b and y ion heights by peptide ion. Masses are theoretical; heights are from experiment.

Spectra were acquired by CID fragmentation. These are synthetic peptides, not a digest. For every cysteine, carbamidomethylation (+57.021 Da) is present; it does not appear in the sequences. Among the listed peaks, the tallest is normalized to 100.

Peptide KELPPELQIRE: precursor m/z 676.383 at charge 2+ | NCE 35
<pre>
981.536=100 = y8+
491.272=52 = y8++
884.484=22 = y7+
371.229=20 = b3+
1094.620=19 = y9+
1223.663=13 = y10+
658.388=10 = y5+
602.856=8 = b10++
547.814=6 = y9++
612.335=6 = y10++
258.145=5 = b2+
442.745=4 = y7++
545.304=3 = y4+
694.377=3 = b6+
417.246=2 = y3+
468.282=2 = b4+
787.431=2 = y6+
807.461=2 = b7+
1048.604=2 = b9+
304.162=1 = y2+
935.520=1 = b8+
</pre>

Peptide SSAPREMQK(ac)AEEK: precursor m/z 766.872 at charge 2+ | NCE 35
<pre>
1257.589=100 = b11+
1128.547=52 = b10+
1386.632=48 = b12+
1057.510=40 = b9+
887.404=29 = b8+
476.235=22 = y4+
644.322=22 = y10++
276.155=17 = y2+
759.345=17 = b7+
646.341=15 = y5+
679.840=14 = y11++
905.440=11 = y7+
529.258=10 = b9++
564.777=10 = b10++
628.305=10 = b6+
1034.482=8 = y8+
693.820=7 = b12++
499.262=6 = b5+
629.298=6 = b11++
723.356=6 = y12++
405.198=5 = y3+
1287.636=4 = y10+
387.703=3 = y6++
595.795=3 = y9++
517.745=2 = y8++
774.399=2 = y6+
1358.673=2 = y11+
</pre>

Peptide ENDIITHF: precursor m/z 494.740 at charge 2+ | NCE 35
<pre>
517.277=100 = y4+
404.193=40 = y3+
745.388=24 = y6+
412.201=21 = b7++
859.431=19 = y7+
472.204=18 = b4+
166.086=11 = y1+
823.394=11 = b7+
244.093=8 = b2+
630.361=8 = y5+
303.145=7 = y2+
585.288=6 = b5+
359.120=5 = b3+
686.336=1 = b6+
</pre>

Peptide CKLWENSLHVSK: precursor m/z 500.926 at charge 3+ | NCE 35
<pre>
470.272=100 = y4+
606.822=77 = y10++
717.339=72 = b5+
670.388=58 = y6+
677.832=57 = b11++
392.719=52 = y7++
583.356=52 = y5+
588.296=52 = b4+
784.431=48 = y7+
584.782=45 = b9++
333.213=38 = y3+
634.316=38 = b10++
550.280=37 = y9++
335.698=33 = y6++
416.195=33 = b6++
402.217=32 = b3+
459.711=25 = b7++
234.145=23 = y2+
289.133=20 = b2+
457.241=20 = y8++
359.173=18 = b5++
913.474=17 = y8+
235.640=12 = y4++
201.612=10 = b3++
918.414=10 = b7+
292.182=8 = y5++
831.382=7 = b6+
1031.498=7 = b8+
147.113=5 = y1+
294.652=5 = b4++
516.253=3 = b8++
</pre>

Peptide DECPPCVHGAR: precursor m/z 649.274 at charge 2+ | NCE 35
<pre>
447.224=100 = y8++
893.441=75 = y8+
527.240=57 = y9++
591.761=41 = y10++
796.388=18 = y7+
405.107=17 = b3+
440.236=16 = y4+
398.698=12 = y7++
303.178=10 = y3+
539.305=9 = y5+
995.371=8 = b8+
245.077=6 = b2+
858.312=6 = b7+
699.336=5 = y6+
1123.430=5 = b10+
502.160=4 = b4+
526.700=4 = b9++
599.213=4 = b5+
1053.472=4 = y9+
759.244=2 = b6+
1052.392=2 = b9+
246.156=1 = y2+
498.189=1 = b8++
562.218=1 = b10++
</pre>

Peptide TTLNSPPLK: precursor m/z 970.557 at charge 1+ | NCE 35
<pre>
454.302=100 = y4+
541.334=24 = y5+
655.377=13 = y6+
768.461=13 = y7+
824.451=11 = b8+
357.250=7 = y3+
869.509=2 = y8+
517.262=1 = b5+
614.314=1 = b6+
</pre>

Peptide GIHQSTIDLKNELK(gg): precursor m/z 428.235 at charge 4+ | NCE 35
<pre>
487.269=100 = y7++
543.811=50 = y8++
261.156=32 = y1+
668.846=32 = b12++
369.201=28 = b7++
362.877=23 = y8+++
624.310=23 = b6+
312.659=15 = b6++
325.182=9 = y7+++
374.240=8 = y2+
483.928=8 = b13+++
373.214=7 = y5++
446.233=7 = b12+++
513.942=6 = y12+++
262.135=5 = b5++
396.559=4 = y9+++
468.256=3 = y11+++
547.304=3 = b10++
737.394=3 = b7+
745.420=3 = y5+
403.219=2 = b11+++
436.230=2 = b4+
483.256=2 = b9++
503.282=2 = y3+
523.262=2 = b5+
551.637=2 = y13+++
594.335=2 = y9++
617.325=2 = y4+
171.113=1 = b2+
187.624=1 = y2++
218.619=1 = b4++
286.840=1 = y6+++
365.205=1 = b10+++
826.952=1 = y13++
</pre>